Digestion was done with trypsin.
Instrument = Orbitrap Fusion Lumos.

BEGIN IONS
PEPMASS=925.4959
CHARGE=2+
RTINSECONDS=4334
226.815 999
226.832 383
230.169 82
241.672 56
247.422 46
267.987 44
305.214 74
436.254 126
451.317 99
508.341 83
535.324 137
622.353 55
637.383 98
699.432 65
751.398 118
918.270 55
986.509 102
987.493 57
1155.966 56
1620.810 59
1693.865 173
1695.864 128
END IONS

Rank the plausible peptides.
(tmtpro)-MVSEISFDEGK(tmtpro)
P(correct): 99%
Next best: none

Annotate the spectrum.
- 535.324: b2
- 436.254: b1
- 751.398: b4
- 986.509: y6
- 451.317: y1
- 637.383: y3
- 508.341: y2
- 305.214: whole tag
- 622.353: b3

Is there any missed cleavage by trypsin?
No missed cleavages.

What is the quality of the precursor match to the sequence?
Expected m/z 925.4967; deviation -0.9 ppm.

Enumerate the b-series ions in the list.
b1, b2, b3 and b4.

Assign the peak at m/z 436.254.
The ion b1 gives the peak at m/z 436.254; it corresponds to the first residue (M), charge 1+.